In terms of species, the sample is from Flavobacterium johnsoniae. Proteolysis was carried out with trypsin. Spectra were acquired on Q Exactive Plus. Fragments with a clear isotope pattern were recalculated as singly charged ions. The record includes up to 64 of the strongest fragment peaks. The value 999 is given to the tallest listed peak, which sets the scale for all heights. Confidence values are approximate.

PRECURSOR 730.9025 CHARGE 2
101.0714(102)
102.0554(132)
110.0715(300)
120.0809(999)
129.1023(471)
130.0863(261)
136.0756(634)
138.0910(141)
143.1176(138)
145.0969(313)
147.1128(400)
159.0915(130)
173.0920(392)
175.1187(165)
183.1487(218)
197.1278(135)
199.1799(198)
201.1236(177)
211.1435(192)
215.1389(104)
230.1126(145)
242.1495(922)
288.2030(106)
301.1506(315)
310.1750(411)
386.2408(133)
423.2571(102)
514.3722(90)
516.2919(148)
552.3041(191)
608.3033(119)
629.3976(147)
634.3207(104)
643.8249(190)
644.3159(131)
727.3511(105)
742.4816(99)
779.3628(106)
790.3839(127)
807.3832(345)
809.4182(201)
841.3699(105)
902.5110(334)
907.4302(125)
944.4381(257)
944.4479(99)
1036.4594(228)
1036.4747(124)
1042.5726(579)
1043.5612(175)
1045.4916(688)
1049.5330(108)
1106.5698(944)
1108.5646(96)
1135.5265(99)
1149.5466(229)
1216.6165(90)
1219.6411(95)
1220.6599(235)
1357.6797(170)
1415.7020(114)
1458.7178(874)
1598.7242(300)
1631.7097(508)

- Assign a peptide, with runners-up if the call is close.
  {"GALIGM[+15.9949]C[+57.0215]IDIIIR": 0.99}

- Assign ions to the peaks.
  y9 1106.57
b3 242.15
y9-CH4SO 1042.57
y7 902.51
y1 175.12
y5 629.40
y2 288.20
a2 101.07
y6 742.48
y10 1219.64
y4 514.37

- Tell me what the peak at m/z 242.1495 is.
  m/z 242.1495 corresponds to b3, i.e. the first 3 residues (GAL), charge 1+.

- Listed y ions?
  y1, y2, y4, y5, y6, y7, y9 and y10.